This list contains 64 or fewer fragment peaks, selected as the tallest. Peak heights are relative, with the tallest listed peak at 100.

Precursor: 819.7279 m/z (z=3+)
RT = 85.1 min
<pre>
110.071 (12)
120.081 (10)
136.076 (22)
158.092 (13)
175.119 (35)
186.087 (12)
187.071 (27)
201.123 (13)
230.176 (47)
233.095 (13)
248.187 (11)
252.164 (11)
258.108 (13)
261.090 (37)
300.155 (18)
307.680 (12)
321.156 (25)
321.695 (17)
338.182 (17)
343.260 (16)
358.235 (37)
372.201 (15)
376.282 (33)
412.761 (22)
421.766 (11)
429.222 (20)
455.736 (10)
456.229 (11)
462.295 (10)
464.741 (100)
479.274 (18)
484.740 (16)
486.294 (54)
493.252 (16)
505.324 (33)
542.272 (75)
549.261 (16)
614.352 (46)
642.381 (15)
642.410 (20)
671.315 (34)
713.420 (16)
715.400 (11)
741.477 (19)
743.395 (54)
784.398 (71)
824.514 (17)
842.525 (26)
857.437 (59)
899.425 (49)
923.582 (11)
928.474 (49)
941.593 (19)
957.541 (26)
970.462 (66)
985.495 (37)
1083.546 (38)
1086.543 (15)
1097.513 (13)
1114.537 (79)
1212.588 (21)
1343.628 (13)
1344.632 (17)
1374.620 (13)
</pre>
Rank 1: [+229.1629]-QQQENAGEMELADLEGFYR
Probability correct: 0.99
Lower-ranked matches: none
Molecular formula: C102[13C]4H162N27[15N]O37S | Calculated monoisotopic mass: 2456.1481 Da | Bond coverage: 16 of 18 | Protein match: Arginine--tRNA ligase (argS, Q8XCH2) | Residues whose order the peaks leave open: Q1-Q2, G16-F17
Explained peaks: 120.081 F immonium; 136.076 Y immonium; 158.092 y1-NH3; 175.119 y1; 186.087 NA internal; 187.071 GE internal; 233.095 EM-CO internal; 258.108 QE internal; 261.090 EM internal; 300.155 LAD internal; 321.156 y2-NH3; 338.182 y2; 486.294 b2; 542.272 y4; 614.352 b3; 671.315 y5; 743.395 b4; 784.398 y6; 857.437 b5; 899.425 y7; 928.474 b6; 970.462 y8; 985.495 b7; 1083.546 y9; 1086.543 a8; 1097.513 b8-NH3; 1114.537 b8; 1212.588 y10; 1343.628 y11; 1344.632 y11 13C; 1374.620 b10

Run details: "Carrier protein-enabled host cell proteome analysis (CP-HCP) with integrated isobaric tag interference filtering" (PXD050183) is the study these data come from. Material from Escherichia coli was analysed. Sample conditions: strain: DH5-alpha; material: cell lysate digest; medium: LB broth. Protease used: trypsin. Spectra from Orbitrap Fusion, fragmentation method HCD.